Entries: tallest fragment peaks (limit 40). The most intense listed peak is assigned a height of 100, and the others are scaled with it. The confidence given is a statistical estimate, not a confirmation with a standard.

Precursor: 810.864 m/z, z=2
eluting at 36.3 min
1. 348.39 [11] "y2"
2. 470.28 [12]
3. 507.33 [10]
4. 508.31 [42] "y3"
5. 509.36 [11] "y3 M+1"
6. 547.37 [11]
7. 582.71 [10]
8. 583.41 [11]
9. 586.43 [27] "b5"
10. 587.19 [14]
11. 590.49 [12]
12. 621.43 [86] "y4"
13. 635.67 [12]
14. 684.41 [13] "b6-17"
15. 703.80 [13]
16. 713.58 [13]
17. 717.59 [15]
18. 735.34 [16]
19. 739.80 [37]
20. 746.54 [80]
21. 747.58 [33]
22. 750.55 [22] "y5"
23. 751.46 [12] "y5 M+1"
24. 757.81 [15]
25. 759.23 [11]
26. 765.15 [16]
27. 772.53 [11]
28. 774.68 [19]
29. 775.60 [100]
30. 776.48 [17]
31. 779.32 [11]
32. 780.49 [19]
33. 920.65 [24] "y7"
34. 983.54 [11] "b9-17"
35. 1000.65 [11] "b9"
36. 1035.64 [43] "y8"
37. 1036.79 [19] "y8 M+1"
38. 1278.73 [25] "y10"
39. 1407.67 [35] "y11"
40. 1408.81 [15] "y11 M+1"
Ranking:
1. NVENEDIGELC[+57.0215]YR[+10.0083]	0.99
Mods: carbamidomethylation on C11 and a heavy SILAC label on R13; Elemental formula: C60[13C]6H103N15[15N]4O26S; Calculated mass: 1619.7125 Da; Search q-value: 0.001; Protein's organism: Saccharomyces cerevisiae; Measured neutral mass: 1619.713 Da; Order taken from the database: N1-V2, N4-E5, I7-G8, Y12-R13

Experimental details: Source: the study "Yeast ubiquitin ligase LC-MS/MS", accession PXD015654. Species: Saccharomyces cerevisiae. SILAC light/heavy Lys/Arg cultures mixed 1:1, glass-bead lysis under denaturing conditions, Ni-NTA enrichment of ubiquitin conjugates, 10% SDS-PAGE gel slices, in-gel trypsin digestion; LC-MS/MS on LTQ Orbitrap Velos. The sample: material: cells; medium: synthetic complete medium (SILAC light/heavy); time: early logarithmic phase. Enzymatic digestion was performed using trypsin. The peptide ions were fragmented by CID; the mass spectrometer was LTQ Orbitrap Velos. Fragments were measured at unit resolution, so match them within 0.5 m/z.